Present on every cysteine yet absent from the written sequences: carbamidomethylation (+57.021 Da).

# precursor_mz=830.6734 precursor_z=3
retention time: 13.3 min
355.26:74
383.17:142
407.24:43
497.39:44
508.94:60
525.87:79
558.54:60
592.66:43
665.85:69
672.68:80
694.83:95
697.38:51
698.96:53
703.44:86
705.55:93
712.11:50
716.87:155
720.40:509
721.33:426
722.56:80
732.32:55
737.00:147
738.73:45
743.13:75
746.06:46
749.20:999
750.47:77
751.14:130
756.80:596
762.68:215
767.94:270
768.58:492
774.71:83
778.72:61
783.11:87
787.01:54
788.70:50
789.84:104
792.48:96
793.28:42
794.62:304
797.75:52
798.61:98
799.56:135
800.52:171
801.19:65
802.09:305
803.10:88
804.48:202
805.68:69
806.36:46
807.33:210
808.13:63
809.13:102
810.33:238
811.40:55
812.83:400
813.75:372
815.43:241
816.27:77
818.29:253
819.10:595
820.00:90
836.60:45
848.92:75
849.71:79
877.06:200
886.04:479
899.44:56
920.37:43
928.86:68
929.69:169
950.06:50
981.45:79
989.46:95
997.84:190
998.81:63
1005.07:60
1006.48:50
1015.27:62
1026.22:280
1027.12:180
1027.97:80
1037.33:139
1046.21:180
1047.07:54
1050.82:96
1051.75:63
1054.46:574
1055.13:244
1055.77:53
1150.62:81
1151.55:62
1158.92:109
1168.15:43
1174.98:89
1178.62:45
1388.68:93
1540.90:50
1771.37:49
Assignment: STGHGGHCTNCRDNTDGAKCER (99%)
Elemental formula: C92H148N38O38S3 | Calculated monoisotopic mass: 2488.9979 Da | Mass error: +0.2 ppm | Intensity explained: 31% | Cleavages seen: 12 of 21 | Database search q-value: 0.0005 | Protein: Laminin subunit gamma-1 (Lamc1, P02468) | Location: 358-379 | Organism: Mus musculus | Residues whose order the peaks leave open: T2-G3, N10-D13, N14-D16, G17-A18, K19-E21
Interpreted peaks: y6 at 720.40, y9(2+) at 525.87, y13(2+) at 798.61, y14(2+) at 848.92, y15(2+) at 928.86, y16(2+) at 997.84, y17(2+) at 1026.22, y18(2+) at 1054.46, y19(3+) at 749.20, y21(3+) at 802.09, b4 at 383.17, b6 at 497.39, b16(2+) at 886.04, b18(2+) at 950.06, b21(2+) at 1158.92, y7-NH3 at 818.29, b16-H2O(2+) at 877.06, y18(3+) or y6-NH3 at 703.44

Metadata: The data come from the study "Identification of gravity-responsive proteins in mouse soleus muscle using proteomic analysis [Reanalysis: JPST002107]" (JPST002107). Organism of origin: Mus musculus. Conditions of this sample: strain: C57BL/6J; material: soleus muscle; treatment: hypergravity. Enzyme used for proteolysis: trypsin. MS/MS acquired on LTQ Orbitrap Elite. Expect fragment mass errors of up to 0.5 m/z.